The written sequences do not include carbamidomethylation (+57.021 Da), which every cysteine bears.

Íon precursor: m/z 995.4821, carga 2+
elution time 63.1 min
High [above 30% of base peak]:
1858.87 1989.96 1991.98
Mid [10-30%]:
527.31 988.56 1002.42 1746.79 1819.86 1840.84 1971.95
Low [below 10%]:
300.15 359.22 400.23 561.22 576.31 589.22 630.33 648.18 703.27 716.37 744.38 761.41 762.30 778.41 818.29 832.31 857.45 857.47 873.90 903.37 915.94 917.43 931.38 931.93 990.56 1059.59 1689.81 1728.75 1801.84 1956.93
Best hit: AVEECNDLAPLHNPANLI (secure, 99%)
Modified residues: only the fixed ones | Molecular formula: C85H136N24O29S | Bonds covered: 11 of 17 | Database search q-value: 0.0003 | Observed mass: 1988.950 Da
What each peak is:
- 1989.96: precursor
- 1858.87: b17
- 527.31: y5
- 1002.42: b9
- 988.56: y9
- 1840.84: b17-H2O
- 1819.86: y16
- 589.22: b5
- 1728.75: b16-NH3
- 778.41: y7
- 1059.59: y10
- 818.29: b7
- 359.22: y3
- 931.38: b8
- 703.27: b6
- 1801.84: y16-H2O
- 630.33: PLHNPA internal
- 761.41: y7-NH3
- 300.15: b3

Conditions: Digestion protease: trypsin.